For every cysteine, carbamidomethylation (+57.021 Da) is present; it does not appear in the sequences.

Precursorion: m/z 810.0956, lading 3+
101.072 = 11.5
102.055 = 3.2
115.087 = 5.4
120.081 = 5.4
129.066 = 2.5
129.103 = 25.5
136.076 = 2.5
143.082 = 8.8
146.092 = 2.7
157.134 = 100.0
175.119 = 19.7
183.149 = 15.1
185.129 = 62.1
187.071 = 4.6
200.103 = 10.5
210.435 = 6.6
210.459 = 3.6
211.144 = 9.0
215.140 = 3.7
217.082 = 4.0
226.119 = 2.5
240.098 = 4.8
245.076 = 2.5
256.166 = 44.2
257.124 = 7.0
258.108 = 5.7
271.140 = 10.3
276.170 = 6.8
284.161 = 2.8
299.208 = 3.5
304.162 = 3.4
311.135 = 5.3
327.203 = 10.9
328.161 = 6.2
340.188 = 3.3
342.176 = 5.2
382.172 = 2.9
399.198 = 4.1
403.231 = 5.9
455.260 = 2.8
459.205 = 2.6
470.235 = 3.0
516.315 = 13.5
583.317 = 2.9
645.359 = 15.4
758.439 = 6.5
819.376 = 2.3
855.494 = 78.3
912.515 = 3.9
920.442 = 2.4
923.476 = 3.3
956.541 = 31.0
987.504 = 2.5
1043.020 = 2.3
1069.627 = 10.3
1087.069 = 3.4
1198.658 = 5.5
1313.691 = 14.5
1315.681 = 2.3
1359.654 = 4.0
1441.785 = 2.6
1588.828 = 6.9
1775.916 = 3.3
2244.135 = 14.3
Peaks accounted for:
y1 +R	175.12
y2 +E	304.16
y3 +V	403.23
y4 +I	516.32
y5 +E	645.36
y6 +I	758.44
y7 +P	855.49
y8 +T	956.54
y9 +I	1069.63
y10 +E	1198.66
y11 +D	1313.69
y12 +K	1441.79
y16++	923.48
y19++ +AQQ	1087.07
y20 +A	2244.14
b2 +AI	185.13
b3 +A	256.17
b4 +A	327.20
b5 +Q	455.26
b6 +Q	583.32
b10	987.50
b13 +KDE	1359.65
y18-NH3++	1043.02
a2	157.13
a4	299.21
AA-CO internal	115.09
AG internal	129.07
AA internal	143.08
PI-CO internal	183.15
GE internal	187.07
AQ internal	200.10
PI internal	211.14
IT internal	215.14
DE-CO internal	217.08
AGE-H2O internal	240.10
DE internal	245.08
QQ internal	257.12
AGE internal	258.11
AAQ internal	271.14
FK internal	276.17
AQQ internal	328.16
PIE internal	340.19
AAQQ internal	399.20
DEIT internal	459.21
immonium Q	101.07
immonium E	102.06
immonium F	120.08
Hits: {"AIAAQQAGEFKDEITPIEIVER": "almost certain, 99%"}
Modified residues: none; Calculated mass: 2427.2646 Da; Precursor mass error: +0.2 ppm; Bond coverage: 17 of 21; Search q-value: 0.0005; Order taken from the database: A1-I2, A7-F10

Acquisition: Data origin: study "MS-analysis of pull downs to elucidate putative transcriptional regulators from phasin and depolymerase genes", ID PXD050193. The sample was prepared from Cupriavidus necator H16. Sample details: strain: Re2058/pCB113 (derived from H16); material: promoter pull-down eluate from crude protein extract; medium: mineral salts medium with canola oil and urea; treatment: promoter DNA pull-down. Proteins were proteolysed with trypsin. Acquisition instrument: Q Exactive HF. Peaks come from MaxQuant's processed lists, in which most multiply charged fragments are given as 1+.